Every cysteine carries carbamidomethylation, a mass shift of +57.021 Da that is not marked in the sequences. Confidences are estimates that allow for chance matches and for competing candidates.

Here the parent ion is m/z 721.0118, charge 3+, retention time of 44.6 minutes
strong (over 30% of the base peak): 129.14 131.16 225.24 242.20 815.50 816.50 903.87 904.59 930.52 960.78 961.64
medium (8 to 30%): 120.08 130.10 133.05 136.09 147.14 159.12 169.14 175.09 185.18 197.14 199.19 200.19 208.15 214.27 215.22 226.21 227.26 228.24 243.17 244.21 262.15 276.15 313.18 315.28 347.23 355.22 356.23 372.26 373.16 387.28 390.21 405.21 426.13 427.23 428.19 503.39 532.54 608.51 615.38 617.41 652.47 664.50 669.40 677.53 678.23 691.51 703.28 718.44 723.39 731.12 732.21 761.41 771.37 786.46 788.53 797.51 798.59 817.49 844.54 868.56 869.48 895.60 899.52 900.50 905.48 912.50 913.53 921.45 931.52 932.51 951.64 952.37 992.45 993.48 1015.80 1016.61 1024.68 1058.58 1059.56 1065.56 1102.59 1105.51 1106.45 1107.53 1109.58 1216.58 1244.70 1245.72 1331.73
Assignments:
| m/z | ion |
|---|---|
| 147.14 | y1 +K |
| 262.15 | y2 +D |
| 390.21 | y3 +Q |
| 503.39 | y4 +L |
| 617.41 | y5 +N |
| 718.44 | y6 +T |
| 815.50 | y7 +P |
| 930.52 | y8 +D |
| 1058.58 | y9 +K |
| 1244.70 | y10 +W |
| 1331.73 | y11 +S |
| 731.12 | y12^2+ +E |
| 788.53 | y13^2+ +D |
| 868.56 | y14^2+ +C |
| 903.87 | y15^2+ +A |
| 960.78 | y16^2+ +I |
| 1024.68 | y17^2+ +Q |
| 242.20 | b2 +LQ |
| 355.22 | b3 +I |
| 129.14 | y1-18 |
| 372.26 | y3-18 |
| 797.51 | y7-18 |
| 912.50 | y8-18 |
| 225.24 | b2-17 |
| 159.12 | immonium W |
| 816.50 | y7 isotope |
| 913.53 | y8-18 isotope |
| 931.52 | y8 isotope |
| 1059.56 | y9 isotope |
| 1245.72 | y10 isotope |
Interpretation: LQIACDESWKDPTNLQDK
Certainty: near certain, 99%
Also possible: n/a
Mods: only the fixed ones; Formula: C92H145N25O33S; Error: -1.0 ppm; Matched intensity: 46%; Precursor neutral mass: 2160.014 Da; Order not shown by the fragments: none

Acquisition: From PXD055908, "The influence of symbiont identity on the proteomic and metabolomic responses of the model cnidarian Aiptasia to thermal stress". The specimen is from Exaiptasia diaphana. Conditions of this sample: material: host tissue fraction (symbionts removed). The peptides come from proteins digested with trypsin. MS instrument: Orbitrap Fusion Lumos | fragmentation: HCD. Fragment tolerance: 0.5 m/z.